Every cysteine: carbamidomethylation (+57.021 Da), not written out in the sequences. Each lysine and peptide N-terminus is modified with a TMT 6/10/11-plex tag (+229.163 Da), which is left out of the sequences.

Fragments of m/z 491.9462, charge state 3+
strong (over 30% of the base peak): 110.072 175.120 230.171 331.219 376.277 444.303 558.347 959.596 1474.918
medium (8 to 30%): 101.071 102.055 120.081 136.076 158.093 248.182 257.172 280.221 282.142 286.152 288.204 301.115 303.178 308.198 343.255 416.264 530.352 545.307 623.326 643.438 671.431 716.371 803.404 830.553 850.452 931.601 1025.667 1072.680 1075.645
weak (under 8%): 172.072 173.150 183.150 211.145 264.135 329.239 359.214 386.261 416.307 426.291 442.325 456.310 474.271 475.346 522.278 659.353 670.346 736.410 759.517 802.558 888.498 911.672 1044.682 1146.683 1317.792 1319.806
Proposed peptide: TLNISGNEIQR, probability 0.99
Intensity explained: 49% | Cleavages seen: 10 of 10 | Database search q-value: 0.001 | From protein: E3 ubiquitin-protein ligase LRSAM1 (LRSAM1, Q6UWE0) | Taxon: Homo sapiens | Stretches of unproven order: none
Fragment assignments: {"Q immonium": 101.071, "E immonium": 102.055, "y1-17": 158.093, "y1": 175.120, "tag ion": 230.171, "y2-17": 286.152, "internal GNE": 301.115, "y2": 303.178, "b1": 331.219, "y3": 416.264, "a2": 416.307, "b2-18": 426.291, "b2": 444.303, "a3": 530.352, "y4": 545.307, "b3": 558.347, "a4": 643.438, "y5": 659.353, "b4": 671.431, "y6": 716.371, "y7": 803.404}

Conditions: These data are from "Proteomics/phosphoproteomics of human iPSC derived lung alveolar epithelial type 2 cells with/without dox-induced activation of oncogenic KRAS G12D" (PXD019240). The sample was sourced from Homo sapiens. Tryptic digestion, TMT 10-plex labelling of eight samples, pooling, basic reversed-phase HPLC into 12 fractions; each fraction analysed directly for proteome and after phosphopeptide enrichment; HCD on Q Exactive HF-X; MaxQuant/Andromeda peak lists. The sample: strain: iPSC line with NKX2-1 GFP and SFTPC tdTomato reporters; material: iPSC-derived alveolar epithelial type 2 cells; genotype: doxycycline-inducible KRAS G12D in AAVS1; extract: whole proteome; tmt mix: doxycycline vs vehicle. The peptides come from proteins digested with trypsin. Analysis was carried out on Q Exactive HF-X. Fragment m/z values are singly charged equivalents where a charge could be assigned, and as recorded otherwise.